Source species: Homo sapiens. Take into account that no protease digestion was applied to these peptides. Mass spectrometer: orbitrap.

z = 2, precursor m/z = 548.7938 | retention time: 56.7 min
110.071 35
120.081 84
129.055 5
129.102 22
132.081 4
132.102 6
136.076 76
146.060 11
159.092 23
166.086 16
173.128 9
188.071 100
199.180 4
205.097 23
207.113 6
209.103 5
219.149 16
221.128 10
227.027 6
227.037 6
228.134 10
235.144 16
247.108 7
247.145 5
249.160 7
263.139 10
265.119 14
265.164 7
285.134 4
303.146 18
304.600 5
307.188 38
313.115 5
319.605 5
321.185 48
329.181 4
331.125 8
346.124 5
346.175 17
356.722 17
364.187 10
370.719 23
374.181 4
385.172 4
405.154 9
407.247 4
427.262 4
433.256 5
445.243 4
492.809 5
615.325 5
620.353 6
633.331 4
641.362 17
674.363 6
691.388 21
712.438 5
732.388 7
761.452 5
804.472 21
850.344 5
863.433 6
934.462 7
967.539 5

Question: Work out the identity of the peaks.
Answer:
| m/z | ion |
|---|---|
| 166.086 | y1 +F |
| 620.353 | y5 |
| 691.388 | y6 +A |
| 804.472 | y7 +L |
| 967.539 | y8 +Y |
| 633.331 | b5 |
| 205.097 | y2-18 |
| 674.363 | y6-17 |
| 615.325 | b5-18 |
| 265.119 | a2 |
| 120.081 | immonium F |
| 136.076 | immonium Y |

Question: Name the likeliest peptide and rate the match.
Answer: {"EYLARIQGF": "99%"}

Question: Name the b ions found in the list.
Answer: b5.